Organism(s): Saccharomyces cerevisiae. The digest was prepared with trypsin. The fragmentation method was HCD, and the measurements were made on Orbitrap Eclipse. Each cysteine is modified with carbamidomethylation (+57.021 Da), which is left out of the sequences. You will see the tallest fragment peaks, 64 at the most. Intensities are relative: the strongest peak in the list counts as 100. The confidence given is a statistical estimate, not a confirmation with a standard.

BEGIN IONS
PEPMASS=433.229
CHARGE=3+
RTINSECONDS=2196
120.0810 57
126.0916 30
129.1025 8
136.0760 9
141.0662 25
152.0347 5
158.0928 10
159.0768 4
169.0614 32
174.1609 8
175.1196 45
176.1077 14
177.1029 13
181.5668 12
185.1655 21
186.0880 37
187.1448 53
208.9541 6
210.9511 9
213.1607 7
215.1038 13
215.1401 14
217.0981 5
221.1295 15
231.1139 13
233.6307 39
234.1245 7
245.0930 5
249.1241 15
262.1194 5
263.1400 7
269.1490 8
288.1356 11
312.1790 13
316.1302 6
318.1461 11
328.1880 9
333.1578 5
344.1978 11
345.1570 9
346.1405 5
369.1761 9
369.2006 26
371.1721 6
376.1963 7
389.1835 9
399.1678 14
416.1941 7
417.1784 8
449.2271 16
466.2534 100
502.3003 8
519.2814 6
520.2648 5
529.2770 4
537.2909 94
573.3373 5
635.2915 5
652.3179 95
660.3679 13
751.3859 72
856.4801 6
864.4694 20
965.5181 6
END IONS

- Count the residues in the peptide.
  Peptide length = 12 residues.

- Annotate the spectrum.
  120.0810 → imm(F)
158.0928 → a2
169.0614 → b2-17
175.1196 → y1
185.1655 → IV-28 internal
186.0880 → b2
187.1448 → TI-28 internal
213.1607 → IV internal
215.1038 → VD internal
215.1401 → TI internal
221.1295 → FT-28 internal
231.1139 → FT-18 internal
233.6307 → y4^2+
234.1245 → NF-28 internal
249.1241 → FT internal
262.1194 → NF internal
269.1490 → y5^2+
312.1790 → y2
316.1302 → b3-17
318.1461 → y6-17^2+
328.1880 → IVD internal
333.1578 → b3
369.2006 → y3
376.1963 → y7^2+
416.1941 → b4-18
417.1784 → b4-17
449.2271 → y4-17
466.2534 → y4
520.2648 → y5-17
529.2770 → b5-18
537.2909 → y5
635.2915 → y6-17
652.3179 → y6
751.3859 → y7
864.4694 → y8
965.5181 → y9

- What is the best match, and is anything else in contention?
  ANFTIVDAPGHR, probability 99%

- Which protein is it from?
  Elongation factor 1 alpha-like protein (HBS1, P32769), residues 245 to 256.

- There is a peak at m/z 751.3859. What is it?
  The peak at m/z 751.3859 is assigned to y7, which represents the last 7 residues (VDAPGHR), charge 1+.

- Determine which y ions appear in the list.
  y1, y2, y3, y4, y5, y6, y7, y8 and y9.